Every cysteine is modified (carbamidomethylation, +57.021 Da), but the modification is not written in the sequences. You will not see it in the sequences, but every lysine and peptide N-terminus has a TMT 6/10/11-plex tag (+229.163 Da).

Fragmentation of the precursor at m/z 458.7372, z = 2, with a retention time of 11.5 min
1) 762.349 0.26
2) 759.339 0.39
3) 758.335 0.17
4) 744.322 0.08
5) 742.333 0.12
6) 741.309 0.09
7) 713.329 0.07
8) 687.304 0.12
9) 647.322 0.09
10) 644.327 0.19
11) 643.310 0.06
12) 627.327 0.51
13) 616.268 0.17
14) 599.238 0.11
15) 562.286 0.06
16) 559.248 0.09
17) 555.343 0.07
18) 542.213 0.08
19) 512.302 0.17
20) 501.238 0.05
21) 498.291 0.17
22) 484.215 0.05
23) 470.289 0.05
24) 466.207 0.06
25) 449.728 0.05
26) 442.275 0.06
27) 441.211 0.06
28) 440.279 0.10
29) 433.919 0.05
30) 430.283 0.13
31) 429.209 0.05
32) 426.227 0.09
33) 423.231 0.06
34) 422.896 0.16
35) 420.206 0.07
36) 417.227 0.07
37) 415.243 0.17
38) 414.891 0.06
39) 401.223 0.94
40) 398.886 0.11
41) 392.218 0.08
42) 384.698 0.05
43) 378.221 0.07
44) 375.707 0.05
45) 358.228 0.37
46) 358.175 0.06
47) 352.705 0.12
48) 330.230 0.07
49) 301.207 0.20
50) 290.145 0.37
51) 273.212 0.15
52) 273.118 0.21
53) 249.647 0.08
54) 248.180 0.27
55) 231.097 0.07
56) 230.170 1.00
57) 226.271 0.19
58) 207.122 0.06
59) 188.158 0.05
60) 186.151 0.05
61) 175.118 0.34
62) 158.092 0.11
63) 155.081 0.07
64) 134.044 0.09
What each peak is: y1-17 = 158.092 | y1 = 175.118 | whole tag = 230.170 | y2-17 = 273.118 | a1 = 273.212 | y2 = 290.145 | b1 = 301.207 | a2 = 330.230 | b2 = 358.228 | b3 = 415.243 | precursor-18^2+ = 449.728 | y4-18 = 484.215 | b4 = 512.302 | y5-17 = 542.213 | y5 = 559.248 | y6-17 = 599.238 | y6 = 616.268 | b5 = 627.327
Best candidate: AGGPDN(deam)R
Confidence: leaning, 75%
Measured neutral mass: 915.460 Da

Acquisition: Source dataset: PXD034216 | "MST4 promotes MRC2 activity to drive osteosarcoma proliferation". Sample origin: Homo sapiens. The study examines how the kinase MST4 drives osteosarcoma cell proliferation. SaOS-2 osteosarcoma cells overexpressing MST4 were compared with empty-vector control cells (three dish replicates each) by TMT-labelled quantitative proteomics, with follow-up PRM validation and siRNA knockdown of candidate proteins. Digestion protease: trypsin. Tandem mass spectra were obtained on Orbitrap Fusion by means of HCD fragmentation.